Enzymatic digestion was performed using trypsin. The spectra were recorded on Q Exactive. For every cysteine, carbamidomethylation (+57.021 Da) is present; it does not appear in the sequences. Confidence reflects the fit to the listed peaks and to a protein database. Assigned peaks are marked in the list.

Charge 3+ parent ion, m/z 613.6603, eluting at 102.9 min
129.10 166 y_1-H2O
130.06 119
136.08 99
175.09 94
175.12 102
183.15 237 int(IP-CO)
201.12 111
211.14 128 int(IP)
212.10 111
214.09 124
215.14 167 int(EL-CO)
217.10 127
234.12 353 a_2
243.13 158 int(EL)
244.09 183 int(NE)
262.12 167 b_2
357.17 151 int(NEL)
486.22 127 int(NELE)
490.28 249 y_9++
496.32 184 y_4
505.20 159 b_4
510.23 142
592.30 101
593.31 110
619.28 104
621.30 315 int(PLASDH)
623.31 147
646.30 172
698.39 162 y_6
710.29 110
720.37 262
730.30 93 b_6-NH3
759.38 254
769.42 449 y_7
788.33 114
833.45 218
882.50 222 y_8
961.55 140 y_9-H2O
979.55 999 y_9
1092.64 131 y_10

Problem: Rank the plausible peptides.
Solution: NFNELEIPLASDHVLK
Confidence in the match: 99%

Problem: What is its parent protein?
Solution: Chromo domain-containing protein (MEDL_28068, A0A8S3S538), residues 128 to 143.

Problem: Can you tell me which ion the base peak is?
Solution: The ion y_9 accounts for m/z 979.55: the last 9 residues (PLASDHVLK), charge 1+.

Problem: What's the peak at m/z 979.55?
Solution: Peak m/z 979.55 -> y_9: the last 9 residues (PLASDHVLK), charge 1+.